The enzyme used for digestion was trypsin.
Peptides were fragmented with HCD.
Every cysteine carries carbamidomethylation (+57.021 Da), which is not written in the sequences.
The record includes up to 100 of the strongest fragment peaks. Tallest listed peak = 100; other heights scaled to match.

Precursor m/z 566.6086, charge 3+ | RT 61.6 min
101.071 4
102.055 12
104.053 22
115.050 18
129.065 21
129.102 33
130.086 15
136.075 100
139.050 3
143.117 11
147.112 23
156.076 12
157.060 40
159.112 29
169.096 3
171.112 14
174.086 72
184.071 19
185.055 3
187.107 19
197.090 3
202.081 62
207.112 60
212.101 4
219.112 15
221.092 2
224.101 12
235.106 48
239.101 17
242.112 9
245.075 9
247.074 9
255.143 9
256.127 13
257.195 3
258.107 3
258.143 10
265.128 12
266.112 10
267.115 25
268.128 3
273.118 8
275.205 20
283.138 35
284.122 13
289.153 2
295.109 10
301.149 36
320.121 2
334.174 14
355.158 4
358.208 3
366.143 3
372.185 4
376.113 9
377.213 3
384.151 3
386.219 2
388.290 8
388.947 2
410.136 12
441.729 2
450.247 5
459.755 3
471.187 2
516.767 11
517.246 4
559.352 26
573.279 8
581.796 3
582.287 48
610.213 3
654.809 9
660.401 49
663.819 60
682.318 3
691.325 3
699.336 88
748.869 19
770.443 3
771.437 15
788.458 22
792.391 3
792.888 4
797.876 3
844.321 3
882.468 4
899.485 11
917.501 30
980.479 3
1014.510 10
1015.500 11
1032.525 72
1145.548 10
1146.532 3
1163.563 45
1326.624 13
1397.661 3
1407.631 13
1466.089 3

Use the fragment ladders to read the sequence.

The precursor, m/z 566.6086 with charge state 3+, has neutral mass 1696.804 Da.

The y series goes from the C-terminus, and its starting value is water plus a proton (19.018):
y1 147.112: +128.094 = K
y2 275.205: +128.093 = K
y3 388.290: +113.085 = L/I
y5 559.352: +171.062 = a gap, perhaps G + N
y6 660.401: +101.049 = T
y7 788.458: +128.057 = Q
y8 917.501: +129.043 = a gap consistent with E
y9 1032.525: +115.024 = D
y10 1163.563: +131.038 = M
y11 1326.624: +163.061 = Y
y12 1397.661: +71.037 = A
From the last y ion to the whole peptide (MH+): 300.15 = an unassigned stretch

Series: b; read from: N-terminus; start: a proton (1.007):
b2 202.081: +201.074 = a gap, perhaps N + S
b3 301.149: +99.068 = V
b4 372.185: +71.036 = A

Together the steps give <gap 201.074>VAYMD<gap 129.043>QT<gap 171.062>LKK, with each open stretch written as its mass. L is written for L/I.

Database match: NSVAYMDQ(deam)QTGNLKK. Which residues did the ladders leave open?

NS weighs 201.075, for the gap of 201.074.
Q(deam) weighs 129.043, for the gap of 129.043.
GN weighs 171.064, for the gap of 171.062.
Calculated mass 1696.809 Da; observed 1696.804 Da.

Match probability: 99%
Fragment assignments:
ion	m/z
immonium Q	101.07
immonium M	104.05
y1-18	129.10
y1-17	130.09
immonium Y	136.08
int VA-28	143.12
y1	147.11
int SV-28	159.11
int SV-18	169.10
int VA	171.11
a2	174.09
b2-18	184.07
b2-17	185.06
int SV	187.11
b2	202.08
int AY-28	207.11
int AY	235.11
int DQ(deam)	245.08
int MD	247.07
y2-18	257.20
int Q(deam)Q	258.11
int SVA	258.14
int YM-28	267.12
int TGN	273.12
y2	275.21
b3-18	283.14
b3-17	284.12
int YM	295.11
b3	301.15
int VAY	334.17
b4-17	355.16
int AYM	366.14
b4	372.19
int MDQ(deam)	376.11
y7-17^2	386.22
y3	388.29
int YMD	410.14
y8-18^2	450.25
y9^2	516.77
y5	559.35
y10-18^2	573.28
y10^2	582.29
y11-18^2	654.81
y6	660.40
y11^2	663.82
y12^2	699.34
y13^2	748.87
y7-18	770.44
y7-17	771.44
y7	788.46
y14^2	792.39
y14^2 M+1	792.89
y8-18	899.49
y8	917.50
y9-18	1014.51
y9-17	1015.50
y9	1032.53
y10-18	1145.55
y10-17	1146.53
y10	1163.56
y11	1326.62
y12	1397.66